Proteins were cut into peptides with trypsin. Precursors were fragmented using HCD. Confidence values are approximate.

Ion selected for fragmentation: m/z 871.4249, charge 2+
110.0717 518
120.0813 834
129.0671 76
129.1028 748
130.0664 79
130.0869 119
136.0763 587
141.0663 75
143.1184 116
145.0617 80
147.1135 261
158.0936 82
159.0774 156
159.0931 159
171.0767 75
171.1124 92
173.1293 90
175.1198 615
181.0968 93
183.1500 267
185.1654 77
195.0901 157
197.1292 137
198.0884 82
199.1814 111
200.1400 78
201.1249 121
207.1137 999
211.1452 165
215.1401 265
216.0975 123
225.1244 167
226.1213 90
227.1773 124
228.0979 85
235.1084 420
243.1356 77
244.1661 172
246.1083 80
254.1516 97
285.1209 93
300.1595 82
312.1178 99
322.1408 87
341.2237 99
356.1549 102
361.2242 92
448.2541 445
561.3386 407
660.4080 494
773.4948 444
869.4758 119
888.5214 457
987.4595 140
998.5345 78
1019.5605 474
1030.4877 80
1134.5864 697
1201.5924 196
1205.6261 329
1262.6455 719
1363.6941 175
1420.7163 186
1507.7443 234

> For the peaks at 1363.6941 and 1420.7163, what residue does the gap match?
The spacing of 57.0222 matches glycine (G), whose residue mass is 57.0215.

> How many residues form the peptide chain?
17 residues long.

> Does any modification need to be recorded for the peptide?
No, none.

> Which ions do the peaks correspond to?
120.08 imm. F; 129.07 GA internal; 141.07 GT-H2O internal; 145.06 SG internal; 158.09 y1-NH3; 159.08 GT internal; 173.13 IS-CO internal; 175.12 y1; 198.09 GTG-H2O internal; 201.12 IS internal; 207.11 a2; 216.10 GTG internal; 228.10 SGT-H2O internal; 235.11 b2; 246.11 SGT internal; 322.14 b3; 361.22 y3; 448.25 y4; 561.34 y5; 660.41 y6; 773.49 y7; 888.52 y8; 1019.56 y9; 1134.59 y10; 1205.63 y11; 1262.65 y12; 1363.69 y13; 1420.72 y14; 1507.74 y15

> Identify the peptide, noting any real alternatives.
{"SFSGTGADMDIVISSVR": 0.99}

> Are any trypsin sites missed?
None were missed.

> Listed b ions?
b2 and b3.

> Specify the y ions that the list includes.
y1, y3, y4, y5, y6, y7, y8, y9, y10, y11, y12, y13, y14 and y15.

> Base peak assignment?
mz=207.1137; ion=a2; description=the first 2 residues (SF), charge 1+, minus CO